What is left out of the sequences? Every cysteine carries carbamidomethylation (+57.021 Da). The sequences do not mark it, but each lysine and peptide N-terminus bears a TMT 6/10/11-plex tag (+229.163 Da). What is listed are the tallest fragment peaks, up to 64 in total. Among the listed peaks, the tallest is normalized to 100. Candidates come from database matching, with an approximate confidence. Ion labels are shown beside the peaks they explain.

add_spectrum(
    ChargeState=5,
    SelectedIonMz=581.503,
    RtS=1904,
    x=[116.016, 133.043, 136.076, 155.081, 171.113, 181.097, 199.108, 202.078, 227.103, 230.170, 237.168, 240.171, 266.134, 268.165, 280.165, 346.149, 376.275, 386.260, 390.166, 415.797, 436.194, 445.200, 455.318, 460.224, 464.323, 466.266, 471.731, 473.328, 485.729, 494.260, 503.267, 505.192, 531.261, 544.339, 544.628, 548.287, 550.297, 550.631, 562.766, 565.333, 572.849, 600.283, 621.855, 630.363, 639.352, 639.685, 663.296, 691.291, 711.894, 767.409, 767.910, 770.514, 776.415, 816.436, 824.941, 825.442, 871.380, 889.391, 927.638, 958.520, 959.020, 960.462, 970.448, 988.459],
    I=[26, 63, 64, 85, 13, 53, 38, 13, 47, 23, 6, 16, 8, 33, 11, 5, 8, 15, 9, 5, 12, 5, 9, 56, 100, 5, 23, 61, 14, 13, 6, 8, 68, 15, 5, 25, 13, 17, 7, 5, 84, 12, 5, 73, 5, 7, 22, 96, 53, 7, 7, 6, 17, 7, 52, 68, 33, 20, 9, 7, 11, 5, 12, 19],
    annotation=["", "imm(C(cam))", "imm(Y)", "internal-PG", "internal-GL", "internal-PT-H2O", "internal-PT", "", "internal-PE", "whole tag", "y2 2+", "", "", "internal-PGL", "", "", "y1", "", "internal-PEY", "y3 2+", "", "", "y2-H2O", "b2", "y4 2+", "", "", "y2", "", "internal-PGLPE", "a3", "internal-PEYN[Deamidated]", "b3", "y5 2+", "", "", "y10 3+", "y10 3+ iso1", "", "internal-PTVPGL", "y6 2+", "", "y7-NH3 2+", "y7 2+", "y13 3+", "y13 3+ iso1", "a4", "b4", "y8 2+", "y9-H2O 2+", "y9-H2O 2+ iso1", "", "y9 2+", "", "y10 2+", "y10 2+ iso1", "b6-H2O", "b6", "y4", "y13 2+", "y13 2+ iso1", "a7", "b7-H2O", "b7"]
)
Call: DDACPTVPGLPEYN[Deamidated]GCPKPK, probability 99%
PTMs: deamidation on N14 | Calculated monoisotopic mass: 2902.4814 Da | Intensity explained: 87% | Cleavages seen: 15 of 19 | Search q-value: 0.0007

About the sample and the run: The sample was taken from Chryseobacterium sp. P567. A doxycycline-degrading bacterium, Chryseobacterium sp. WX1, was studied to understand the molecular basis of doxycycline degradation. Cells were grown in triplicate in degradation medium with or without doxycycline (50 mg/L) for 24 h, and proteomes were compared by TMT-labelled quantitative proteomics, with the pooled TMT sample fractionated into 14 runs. Recorded for this sample: strain: WX1; material: cells; time: 24 h; medium: doxycycline degradation medium. The digestion used trypsin. Which instrument and fragmentation? Orbitrap Exploris 480 and HCD.